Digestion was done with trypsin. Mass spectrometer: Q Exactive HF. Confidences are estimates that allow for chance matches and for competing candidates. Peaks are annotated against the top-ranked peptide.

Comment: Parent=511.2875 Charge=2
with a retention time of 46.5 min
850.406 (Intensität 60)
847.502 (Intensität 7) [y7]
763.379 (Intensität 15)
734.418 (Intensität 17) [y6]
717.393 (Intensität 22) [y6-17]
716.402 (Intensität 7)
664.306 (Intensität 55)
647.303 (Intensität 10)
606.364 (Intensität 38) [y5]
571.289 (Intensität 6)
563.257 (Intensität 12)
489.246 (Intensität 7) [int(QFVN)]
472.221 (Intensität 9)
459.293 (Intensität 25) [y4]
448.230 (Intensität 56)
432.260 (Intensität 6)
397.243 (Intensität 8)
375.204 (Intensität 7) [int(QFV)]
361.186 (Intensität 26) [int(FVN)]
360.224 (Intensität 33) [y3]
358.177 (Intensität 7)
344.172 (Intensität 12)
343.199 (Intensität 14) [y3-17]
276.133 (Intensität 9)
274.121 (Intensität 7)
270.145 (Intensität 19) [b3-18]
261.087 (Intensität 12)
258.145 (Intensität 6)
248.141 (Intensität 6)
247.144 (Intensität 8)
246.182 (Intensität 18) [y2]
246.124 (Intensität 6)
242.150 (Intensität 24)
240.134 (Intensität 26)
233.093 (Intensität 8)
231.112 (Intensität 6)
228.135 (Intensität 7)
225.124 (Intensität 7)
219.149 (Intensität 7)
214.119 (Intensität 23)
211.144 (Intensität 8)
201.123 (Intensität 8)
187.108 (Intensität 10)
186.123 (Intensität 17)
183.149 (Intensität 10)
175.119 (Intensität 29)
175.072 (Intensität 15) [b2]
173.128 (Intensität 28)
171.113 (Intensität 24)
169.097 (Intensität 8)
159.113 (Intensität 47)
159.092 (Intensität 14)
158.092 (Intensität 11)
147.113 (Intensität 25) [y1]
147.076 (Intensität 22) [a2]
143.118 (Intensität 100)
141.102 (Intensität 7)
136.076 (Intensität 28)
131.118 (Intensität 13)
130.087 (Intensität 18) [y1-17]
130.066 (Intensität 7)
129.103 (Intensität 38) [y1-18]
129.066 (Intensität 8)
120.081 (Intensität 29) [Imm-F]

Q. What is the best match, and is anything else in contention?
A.
- SSLQFVNVK (99%)

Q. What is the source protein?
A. Beta-hexosaminidase (AFUA_8G05020, Q4WCB5, Aspergillus fumigatus), residues 104 to 112.

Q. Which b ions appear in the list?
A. b2.